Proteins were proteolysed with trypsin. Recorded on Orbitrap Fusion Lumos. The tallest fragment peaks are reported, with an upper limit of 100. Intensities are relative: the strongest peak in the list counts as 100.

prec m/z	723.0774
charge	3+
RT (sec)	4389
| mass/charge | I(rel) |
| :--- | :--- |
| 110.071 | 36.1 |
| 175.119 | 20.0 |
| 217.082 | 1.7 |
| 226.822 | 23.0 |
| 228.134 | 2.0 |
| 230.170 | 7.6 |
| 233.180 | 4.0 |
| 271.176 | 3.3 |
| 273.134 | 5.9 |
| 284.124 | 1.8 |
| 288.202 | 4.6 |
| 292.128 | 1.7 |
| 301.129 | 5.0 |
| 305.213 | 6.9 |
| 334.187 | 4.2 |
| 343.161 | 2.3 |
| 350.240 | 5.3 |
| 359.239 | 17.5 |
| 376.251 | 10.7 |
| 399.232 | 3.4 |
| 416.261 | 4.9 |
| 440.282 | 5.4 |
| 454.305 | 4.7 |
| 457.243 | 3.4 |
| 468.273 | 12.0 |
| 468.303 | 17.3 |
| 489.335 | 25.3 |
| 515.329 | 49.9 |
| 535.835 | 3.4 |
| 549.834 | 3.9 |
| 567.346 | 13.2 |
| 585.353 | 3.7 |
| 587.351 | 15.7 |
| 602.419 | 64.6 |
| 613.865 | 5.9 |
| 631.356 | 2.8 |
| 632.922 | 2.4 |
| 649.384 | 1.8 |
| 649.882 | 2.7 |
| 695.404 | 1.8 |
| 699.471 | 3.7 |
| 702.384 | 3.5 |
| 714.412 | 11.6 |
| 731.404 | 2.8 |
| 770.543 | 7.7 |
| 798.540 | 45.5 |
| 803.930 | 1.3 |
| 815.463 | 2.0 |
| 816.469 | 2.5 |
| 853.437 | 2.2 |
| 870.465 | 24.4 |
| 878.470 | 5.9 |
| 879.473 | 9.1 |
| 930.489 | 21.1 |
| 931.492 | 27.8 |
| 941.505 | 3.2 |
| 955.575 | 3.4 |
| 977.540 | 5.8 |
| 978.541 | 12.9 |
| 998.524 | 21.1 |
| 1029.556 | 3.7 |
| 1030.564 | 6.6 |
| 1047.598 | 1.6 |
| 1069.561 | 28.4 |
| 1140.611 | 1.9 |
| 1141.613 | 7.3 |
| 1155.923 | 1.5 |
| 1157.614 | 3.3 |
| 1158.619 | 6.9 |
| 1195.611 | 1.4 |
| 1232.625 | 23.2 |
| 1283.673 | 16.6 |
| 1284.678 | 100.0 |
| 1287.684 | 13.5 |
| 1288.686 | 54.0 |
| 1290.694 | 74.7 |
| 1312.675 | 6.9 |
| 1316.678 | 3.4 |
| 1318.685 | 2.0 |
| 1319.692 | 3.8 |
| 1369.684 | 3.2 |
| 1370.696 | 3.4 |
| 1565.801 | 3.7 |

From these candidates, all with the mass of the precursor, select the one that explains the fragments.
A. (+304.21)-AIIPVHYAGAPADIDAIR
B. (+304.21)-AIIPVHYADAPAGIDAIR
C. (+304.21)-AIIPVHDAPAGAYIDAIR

Choice A ((+304.21)-AIIPVHYAGAPADIDAIR).

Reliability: 99%
What each peak is: 175.119 = y(1), 288.202 = y(2), 359.239 = y(3), 587.351 = y(5), 870.465 = y(8), 941.505 = y(9), 998.524 = y(10), 1069.561 = y(11), 1232.625 = y(12), 1369.684 = y(13), 1565.801 = y(15), 376.251 = b(1), 489.335 = b(2), 602.419 = b(3), 699.471 = b(4), 798.540 = b(5), 468.303 = b(6) 2+, 549.834 = b(7) 2+, 585.353 = b(8) 2+, 613.865 = b(9) 2+, 649.384 = b(10) 2+, 271.176 = y(2)-NH3, 457.243 = y(4)-NH3, 853.437 = y(8)-NH3, 770.543 = a(5), 273.134 = internal HY-CO, 284.124 = internal PAD, 292.128 = internal YAG, 301.129 = internal HY, 334.187 = internal PVH, 110.071 = imm H, 305.213 = intact tag, 649.882 = b(10) 2+ isotope, 1370.696 = y(13) isotope
Probably co-isolated: (+304.21)-YVFTDVQLR, charge 2, m/z 722.91; its peaks: 416.261 = y(3), 515.329 = y(4), 567.346 = b(2), 714.412 = b(3), 731.404 = y(6), 815.463 = b(4), 878.470 = y(7), 930.489 = b(5), 977.540 = y(8), 1029.556 = b(6), 1157.614 = b(7)